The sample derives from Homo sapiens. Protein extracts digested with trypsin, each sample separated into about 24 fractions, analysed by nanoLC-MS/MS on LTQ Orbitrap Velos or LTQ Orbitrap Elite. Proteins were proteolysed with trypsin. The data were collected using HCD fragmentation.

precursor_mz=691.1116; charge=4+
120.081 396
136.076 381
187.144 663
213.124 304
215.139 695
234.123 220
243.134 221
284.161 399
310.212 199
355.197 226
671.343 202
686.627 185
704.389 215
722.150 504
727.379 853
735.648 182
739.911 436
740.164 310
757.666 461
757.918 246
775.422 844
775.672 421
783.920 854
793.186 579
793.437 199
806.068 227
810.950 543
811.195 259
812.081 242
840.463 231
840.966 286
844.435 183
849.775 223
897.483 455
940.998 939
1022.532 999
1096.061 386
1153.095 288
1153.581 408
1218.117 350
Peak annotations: y11²⁺ (727.379), y12²⁺ (783.920), y13²⁺ (840.463), y14²⁺ (897.483), y15²⁺ (940.998), y16²⁺ (1022.532), y17²⁺ (1096.061), y18²⁺ (1153.095), y19³⁺ (812.081), y20³⁺ (849.775), b2 (215.139), b3-H2O (310.212), a2 (187.144), internal LE (243.134), imm(F) (120.081), imm(Y) (136.076), y13²⁺ 13C (840.966)
Top hit: LTLENFYSNLILQHEERETRQK (confidence 90%)
From protein: Serine/threonine-protein kinase 38-like (STK38L, Q9Y2H1); Residues: 26-47; Species: Homo sapiens; Order taken from the database: L1-T2, L12-K22